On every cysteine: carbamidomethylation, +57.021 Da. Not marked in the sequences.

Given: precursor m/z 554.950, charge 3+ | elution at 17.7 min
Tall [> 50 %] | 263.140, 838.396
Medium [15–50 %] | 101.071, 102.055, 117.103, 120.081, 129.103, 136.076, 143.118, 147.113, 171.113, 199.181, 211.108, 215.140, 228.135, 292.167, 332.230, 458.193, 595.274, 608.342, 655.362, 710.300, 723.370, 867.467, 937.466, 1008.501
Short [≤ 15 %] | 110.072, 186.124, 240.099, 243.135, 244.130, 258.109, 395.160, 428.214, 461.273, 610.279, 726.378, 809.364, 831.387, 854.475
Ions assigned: y1+ 147.113, y3+ 332.230, y4+ 461.273, y5+ 608.342, y6+ 723.370, y7+ 838.396, y8+ 937.466, y9+ 1008.501, b2+ 228.135, b7+ 726.378, y1-H2O+ 129.103, b2-NH3+ 211.108, internal-QGLE 428.214, Imm-Q 101.071, Imm-E 102.055, Imm-F 120.081
Suggested sequence: VQGLEQAVDN[Deamidated]FEGKK [near certain, 99%]
Intensity explained: 46%
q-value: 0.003
Protein: BAG family molecular chaperone regulator 3 (BAG3, O95817)
Neutral mass: 1661.828 Da
Order not shown by the fragments: V1-Q2, G3-Q6, G13-K14

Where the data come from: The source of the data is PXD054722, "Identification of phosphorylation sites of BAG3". Sample origin: Homo sapiens. Sample details: strain: HEK293; material: cells; genotype: BAG3-FLAG + CaMKIIβ(D-S)-Myc overexpression; extract: anti-FLAG immunoprecipitate, BAG3 gel band, trypsin digest. Proteolysis: trypsin. Acquisition: HCD on Q Exactive.